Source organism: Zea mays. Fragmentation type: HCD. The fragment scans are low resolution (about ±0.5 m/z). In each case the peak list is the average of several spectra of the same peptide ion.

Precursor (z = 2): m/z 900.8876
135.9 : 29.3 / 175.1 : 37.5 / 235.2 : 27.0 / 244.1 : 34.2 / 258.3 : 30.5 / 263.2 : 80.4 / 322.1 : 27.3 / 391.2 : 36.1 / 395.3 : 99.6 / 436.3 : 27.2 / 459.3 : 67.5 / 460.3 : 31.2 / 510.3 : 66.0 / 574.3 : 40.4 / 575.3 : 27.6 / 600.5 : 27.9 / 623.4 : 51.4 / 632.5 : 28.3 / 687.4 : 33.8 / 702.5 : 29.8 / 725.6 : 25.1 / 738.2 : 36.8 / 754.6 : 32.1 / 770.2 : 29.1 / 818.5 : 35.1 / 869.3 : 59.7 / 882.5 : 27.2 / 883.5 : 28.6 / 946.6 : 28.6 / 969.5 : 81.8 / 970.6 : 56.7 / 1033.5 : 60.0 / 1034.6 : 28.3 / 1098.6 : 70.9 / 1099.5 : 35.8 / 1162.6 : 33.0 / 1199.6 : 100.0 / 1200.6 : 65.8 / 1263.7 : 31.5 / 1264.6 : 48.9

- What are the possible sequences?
  FDAGFTESQMLDHM(ox)R
Posterior probability: 99%
Alternative assignments: nothing close

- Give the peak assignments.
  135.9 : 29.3 none / 175.1 : 37.5 y1 / 235.2 : 27.0 a2 / 244.1 : 34.2 none / 258.3 : 30.5 none / 263.2 : 80.4 b2 / 322.1 : 27.3 y2 / 391.2 : 36.1 b4 / 395.3 : 99.6 none / 436.3 : 27.2 none / 459.3 : 67.5 y3 / 460.3 : 31.2 none / 510.3 : 66.0 a5 / 574.3 : 40.4 y4 / 575.3 : 27.6 none / 600.5 : 27.9 none / 623.4 : 51.4 none / 632.5 : 28.3 y10^2+ / 687.4 : 33.8 y5 / 702.5 : 29.8 none / 725.6 : 25.1 y12-H2O^2+ / 738.2 : 36.8 none / 754.6 : 32.1 none / 770.2 : 29.1 y13^2+ / 818.5 : 35.1 y6 / 869.3 : 59.7 none / 882.5 : 27.2 none / 883.5 : 28.6 none / 946.6 : 28.6 y7 / 969.5 : 81.8 none / 970.6 : 56.7 none / 1033.5 : 60.0 y8 / 1034.6 : 28.3 y8 isotope / 1098.6 : 70.9 none / 1099.5 : 35.8 none / 1162.6 : 33.0 y9 / 1199.6 : 100.0 none / 1200.6 : 65.8 none / 1263.7 : 31.5 y10 / 1264.6 : 48.9 none

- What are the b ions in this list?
  b2 and b4.

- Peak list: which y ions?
  y1, y2, y3, y4, y5, y6, y7, y8, y9, y10 and y13.

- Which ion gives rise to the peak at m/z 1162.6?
  m/z 1162.6 is assigned as y9, that is, the last 9 residues (ESQMLDHMR), charge 1+.